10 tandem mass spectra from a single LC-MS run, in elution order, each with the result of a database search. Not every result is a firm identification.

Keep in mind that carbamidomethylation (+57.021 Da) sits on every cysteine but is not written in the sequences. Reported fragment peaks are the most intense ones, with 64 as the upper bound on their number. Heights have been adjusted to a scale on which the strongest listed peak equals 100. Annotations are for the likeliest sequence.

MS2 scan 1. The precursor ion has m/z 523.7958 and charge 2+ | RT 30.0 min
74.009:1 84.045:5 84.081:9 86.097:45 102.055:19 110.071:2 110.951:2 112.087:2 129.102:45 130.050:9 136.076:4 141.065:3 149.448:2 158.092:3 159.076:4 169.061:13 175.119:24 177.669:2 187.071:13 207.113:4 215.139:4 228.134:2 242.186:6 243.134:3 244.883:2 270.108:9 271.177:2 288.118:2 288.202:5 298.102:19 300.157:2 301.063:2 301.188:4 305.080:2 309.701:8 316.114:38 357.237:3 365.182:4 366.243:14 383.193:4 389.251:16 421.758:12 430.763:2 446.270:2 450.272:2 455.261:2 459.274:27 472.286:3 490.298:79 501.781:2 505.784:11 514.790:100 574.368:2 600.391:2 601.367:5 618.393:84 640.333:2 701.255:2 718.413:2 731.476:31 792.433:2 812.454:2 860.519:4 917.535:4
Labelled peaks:
mz,ion
84.045,Imm-E-H2O
84.081,Imm-K-NH3
86.097,Imm-L/I
102.055,a1
112.087,Imm-R-NH3
158.092,y1-NH3
159.076,a2
169.061,b2-H2O
175.119,y1
187.071,b2
215.139,internal TL
242.186,internal IK
243.134,internal EI
271.177,y2-NH3
288.118,a3
288.202,y2
298.102,b3-H2O
300.157,internal GEI
301.188,y5-NH3²⁺
309.701,y5²⁺
316.114,b3
357.237,y6-H2O²⁺
366.243,y6²⁺
389.251,y3
421.758,y7-H2O²⁺
430.763,y7²⁺
450.272,y8-H2O²⁺
459.274,y8²⁺
472.286,y4-H2O
490.298,y4
514.790,parent-H2O²⁺
601.367,y5-NH3
618.393,y5
640.333,b6-H2O
731.476,y6
860.519,y7
917.535,y8
Top candidate: EGEIKTTLR
Est. probability: 99%
Alternatives: none
Calculated monoisotopic mass: 1045.5768 Da; Backbone bonds with an ion: 8 of 8; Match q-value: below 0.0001; Source protein: Malate dehydrogenase (BATR1942_12745, A0ABM5M063); Protein's organism: Bacillus atrophaeus; Stretches of unproven order: none

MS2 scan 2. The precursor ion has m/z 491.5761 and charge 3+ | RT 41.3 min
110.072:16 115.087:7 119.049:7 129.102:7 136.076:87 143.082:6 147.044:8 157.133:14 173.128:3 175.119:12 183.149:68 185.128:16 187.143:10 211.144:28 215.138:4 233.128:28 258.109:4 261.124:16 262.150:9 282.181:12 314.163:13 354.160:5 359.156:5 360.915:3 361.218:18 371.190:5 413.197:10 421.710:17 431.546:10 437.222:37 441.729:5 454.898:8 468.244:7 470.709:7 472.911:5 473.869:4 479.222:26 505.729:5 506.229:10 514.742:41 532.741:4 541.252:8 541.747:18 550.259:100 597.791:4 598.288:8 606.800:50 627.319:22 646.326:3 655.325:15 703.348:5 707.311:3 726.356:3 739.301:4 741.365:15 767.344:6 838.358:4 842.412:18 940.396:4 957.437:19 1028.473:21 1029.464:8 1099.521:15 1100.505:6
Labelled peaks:
mz,ion
110.072,Imm-H
115.087,internal AA-CO
136.076,Imm-Y
143.082,internal AA
157.133,internal LA-CO
175.119,y1
183.149,internal PL-CO
185.128,internal LA
211.144,internal PL
233.128,a2
258.109,internal AAD
261.124,b2
262.150,y2
282.181,internal PLA
314.163,y5²⁺
359.156,internal AADT
361.218,y3
371.190,y6²⁺
413.197,y7-NH3²⁺
421.710,y7²⁺
437.222,y12³⁺
468.244,internal PLAAD
470.709,y8-NH3²⁺
479.222,y8²⁺
506.229,y9-NH3²⁺
514.742,y9²⁺
541.252,y10-H2O²⁺
541.747,y10-NH3²⁺
550.259,y10²⁺
597.791,y11-H2O²⁺
598.288,y11-NH3²⁺
606.800,y11²⁺
627.319,y5
646.326,y12-H2O²⁺
655.325,y12²⁺
741.365,y6
842.412,y7
957.437,y8
1028.473,y9
1099.521,y10
Top candidate: YPLAADTNHEVSR
Est. probability: 99%
Alternatives: none
Calculated monoisotopic mass: 1471.7056 Da; Backbone bonds with an ion: 11 of 12; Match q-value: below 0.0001; Source protein: 2-cys peroxiredoxin (BATR1942_04875, A0ABM5LVR2); Protein's organism: Bacillus atrophaeus; Stretches of unproven order: H9-E10

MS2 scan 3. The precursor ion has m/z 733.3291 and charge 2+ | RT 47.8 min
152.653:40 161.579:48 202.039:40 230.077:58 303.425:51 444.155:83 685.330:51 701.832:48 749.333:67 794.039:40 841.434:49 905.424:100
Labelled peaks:
mz,ion
230.077,b2
444.155,b4-H2O
749.333,y7
905.424,y9
Top candidate: DNMTVGVGAGQM[Oxidation]NR
Est. probability: 60%
Alternatives: none

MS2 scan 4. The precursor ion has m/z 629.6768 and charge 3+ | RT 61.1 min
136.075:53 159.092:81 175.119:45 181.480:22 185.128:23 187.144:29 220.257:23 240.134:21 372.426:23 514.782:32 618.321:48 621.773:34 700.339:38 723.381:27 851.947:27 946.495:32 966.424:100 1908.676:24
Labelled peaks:
mz,ion
175.119,y1
185.128,b2
514.782,b9²⁺
618.321,y6
700.339,b6
723.381,y13²⁺
851.947,y15²⁺
946.495,y9
Top candidate: ALEKEEIKSIQTAVGDR
Est. probability: 90%
Alternatives: none
Calculated monoisotopic mass: 1886.0109 Da; Backbone bonds with an ion: 7 of 16; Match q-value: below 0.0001; Source protein: Phosphoglucosamine mutase (glmM, A0ABN3ZIP0); Protein's organism: Bacillus atrophaeus; Stretches of unproven order: A1-L2, E3-K4, I7-K8, I10-Q11, T12-D16

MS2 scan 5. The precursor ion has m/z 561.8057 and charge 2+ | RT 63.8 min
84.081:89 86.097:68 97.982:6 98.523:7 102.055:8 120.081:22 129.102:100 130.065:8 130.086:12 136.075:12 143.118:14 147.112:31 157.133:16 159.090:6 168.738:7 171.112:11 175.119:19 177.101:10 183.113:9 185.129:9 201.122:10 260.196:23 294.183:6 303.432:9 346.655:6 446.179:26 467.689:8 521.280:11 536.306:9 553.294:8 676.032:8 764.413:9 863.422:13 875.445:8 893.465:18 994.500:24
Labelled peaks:
mz,ion
84.081,Imm-K-NH3
86.097,Imm-L/I
102.055,Imm-E
120.081,Imm-F
129.102,y1-H2O
130.086,y1-NH3
147.112,y1
260.196,y2
536.306,y4
553.294,parent-NH3²⁺
764.413,y6
863.422,b7
875.445,y7-H2O
893.465,y7
994.500,y8
Top candidate: KTEIDFELK
Est. probability: 99%
Alternatives: none
Calculated monoisotopic mass: 1121.5968 Da; Backbone bonds with an ion: 6 of 8; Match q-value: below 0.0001; Source protein: Transcription termination/antitermination protein NusG (nusG, A0ABM5M3M5); Protein's organism: Bacillus atrophaeus; Stretches of unproven order: I4-D5, F6-E7

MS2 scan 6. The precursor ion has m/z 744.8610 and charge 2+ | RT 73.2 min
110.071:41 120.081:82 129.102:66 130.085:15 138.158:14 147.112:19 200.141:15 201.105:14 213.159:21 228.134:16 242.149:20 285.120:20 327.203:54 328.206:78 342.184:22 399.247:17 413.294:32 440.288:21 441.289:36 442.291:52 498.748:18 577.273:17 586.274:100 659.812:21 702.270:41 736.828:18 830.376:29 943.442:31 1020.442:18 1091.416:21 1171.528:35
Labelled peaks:
mz,ion
110.071,Imm-H
120.081,Imm-F
285.120,y2
342.184,internal PML
577.273,y11-H2O²⁺
586.274,y11²⁺
659.812,y12²⁺
702.270,y7
830.376,y8
943.442,y9
1171.528,y11
Top candidate: LGFPMLKGEGSSHE
Est. probability: 90%
Alternatives: none
Calculated monoisotopic mass: 1487.7079 Da; Backbone bonds with an ion: 6 of 13; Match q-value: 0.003; Source protein: Glycine--tRNA ligase alpha subunit (glyQ, A0ABM5LYU9); Protein's organism: Bacillus atrophaeus; Stretches of unproven order: L1-G2, P4-M5, G8-S12, H13-E14

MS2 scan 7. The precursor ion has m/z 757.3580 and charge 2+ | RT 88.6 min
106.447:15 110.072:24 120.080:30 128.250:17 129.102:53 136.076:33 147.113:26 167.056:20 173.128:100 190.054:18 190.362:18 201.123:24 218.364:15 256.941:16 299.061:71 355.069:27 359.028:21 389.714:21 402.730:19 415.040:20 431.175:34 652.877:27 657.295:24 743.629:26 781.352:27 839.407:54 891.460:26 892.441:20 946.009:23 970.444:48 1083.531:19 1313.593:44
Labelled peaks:
mz,ion
120.080,Imm-F
173.128,a2
201.123,b2
431.175,b4
657.295,y10²⁺
839.407,y6
970.444,y7
1083.531,y8
1313.593,y10
Top candidate: SIDDLMFEKEMR
Est. probability: 90%
Alternatives: none
Calculated monoisotopic mass: 1512.6953 Da; Backbone bonds with an ion: 4 of 11; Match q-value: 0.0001; Source protein: Exported N-acetylmuramic acid deacetylase (BATR1942_01595, A0ABN3Z9E0); Protein's organism: Bacillus atrophaeus; Stretches of unproven order: S1-I2, F7-R12

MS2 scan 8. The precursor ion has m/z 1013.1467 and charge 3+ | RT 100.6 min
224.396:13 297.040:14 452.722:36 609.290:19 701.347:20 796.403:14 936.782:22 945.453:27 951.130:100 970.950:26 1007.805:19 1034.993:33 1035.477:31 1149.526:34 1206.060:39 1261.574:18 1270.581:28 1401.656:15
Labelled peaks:
mz,ion
452.722,y7²⁺
609.290,y10²⁺
701.347,y12²⁺
951.130,y25³⁺
970.950,y17²⁺
1034.993,y18²⁺
1149.526,y20²⁺
1206.060,y21²⁺
1261.574,y22-H2O²⁺
1270.581,y22²⁺
Top candidate: GEPTLELNDKGGYFDLAPTDLGENCRR
Est. probability: 90%
Alternatives: none
Calculated monoisotopic mass: 3036.4247 Da; Backbone bonds with an ion: 9 of 26; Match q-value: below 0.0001; Source protein: Glutamine synthetase (BATR1942_06540, A0ABM5LWZ5); Protein's organism: Bacillus atrophaeus; Stretches of unproven order: G1-E2, P3-L5, N8-D9, G11-D15, L16-A17, P18-D20, L21-R27

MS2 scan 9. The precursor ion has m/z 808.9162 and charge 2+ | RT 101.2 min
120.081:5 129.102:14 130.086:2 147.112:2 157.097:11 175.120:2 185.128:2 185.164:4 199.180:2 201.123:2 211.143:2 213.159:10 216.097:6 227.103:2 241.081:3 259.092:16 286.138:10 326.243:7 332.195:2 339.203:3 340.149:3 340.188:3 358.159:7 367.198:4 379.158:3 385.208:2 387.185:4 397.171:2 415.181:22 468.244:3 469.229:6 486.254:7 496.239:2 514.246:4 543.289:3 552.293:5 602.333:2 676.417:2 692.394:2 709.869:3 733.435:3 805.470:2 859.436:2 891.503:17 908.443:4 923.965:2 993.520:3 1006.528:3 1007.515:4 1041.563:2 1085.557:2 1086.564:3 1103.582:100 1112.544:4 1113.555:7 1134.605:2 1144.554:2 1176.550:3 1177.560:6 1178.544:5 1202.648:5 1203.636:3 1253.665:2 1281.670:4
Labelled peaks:
mz,ion
120.081,Imm-F
129.102,a2
157.097,b2
175.120,y1
216.097,internal GTG
241.081,internal EE-H2O
259.092,internal EE
286.138,b3
340.149,internal VEE-H2O
358.159,internal VEE
387.185,a4
397.171,b4-H2O
415.181,b4
486.254,a5
496.239,b5-H2O
514.246,b5
543.289,y11-H2O²⁺
552.293,y11²⁺
676.417,y6
733.435,y7
891.503,y9
1006.528,y10
1086.564,y11-NH3
1103.582,y11
1202.648,y12
Top candidate: GVEEVPDGTGGAFLLR
Est. probability: 99%
Alternatives: none
Calculated monoisotopic mass: 1615.8206 Da; Backbone bonds with an ion: 9 of 15; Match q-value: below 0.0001; Source protein: YerI (BATR1942_00855, A0ABN3ZAE1); Protein's organism: Bacillus atrophaeus; Stretches of unproven order: G1-V2, G8-T9, G11-L15
Likely co-fragmented peptide: RIQFFLSQNFHVAEQFTGQK/3 at m/z 809.08, with y1 147.112, y3 332.195, b6 805.470, y8 908.443, y9 1007.515, b9 1134.605, b10 1281.670

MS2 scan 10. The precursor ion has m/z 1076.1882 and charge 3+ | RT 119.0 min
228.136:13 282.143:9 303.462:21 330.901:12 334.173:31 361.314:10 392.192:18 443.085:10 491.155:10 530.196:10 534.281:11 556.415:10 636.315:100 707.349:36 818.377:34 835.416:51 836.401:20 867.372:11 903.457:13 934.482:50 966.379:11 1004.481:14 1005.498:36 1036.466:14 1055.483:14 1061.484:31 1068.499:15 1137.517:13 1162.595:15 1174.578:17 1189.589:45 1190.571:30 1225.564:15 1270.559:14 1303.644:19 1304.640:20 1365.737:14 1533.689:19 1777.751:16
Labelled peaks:
mz,ion
334.173,b3
392.192,y4
534.281,b5
636.315,y6
707.349,y7
818.377,y8-NH3
835.416,y8
934.482,y9
1005.498,b9
1189.589,y12
1225.564,b11
1303.644,y14
1304.640,y14+i
Top candidate: GIYISENLDYGIIGWNDGGPSAVQAPFGGMK
Est. probability: 90%
Alternatives: none
Calculated monoisotopic mass: 3225.5441 Da; Backbone bonds with an ion: 11 of 30; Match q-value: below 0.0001; Source protein: Aldehyde dehydrogenase (BATR1942_20665, A0ABN3ZJD4); Protein's organism: Bacillus atrophaeus; Stretches of unproven order: G1-Y3, I4-S5, E6-D9, Y10-G11, I12-D17, P20-A22, P26-F27, G28-K31

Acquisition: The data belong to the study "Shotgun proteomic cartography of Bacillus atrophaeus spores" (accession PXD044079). Sample origin: Bacillus atrophaeus ATCC 9372. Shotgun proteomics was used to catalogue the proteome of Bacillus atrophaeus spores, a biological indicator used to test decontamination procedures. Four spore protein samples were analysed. The sample: strain: ATCC 9372; material: spores; extract: SDS-PAGE single band, trypsin digest. For digestion, trypsin was used. The instrument used was Q Exactive HF.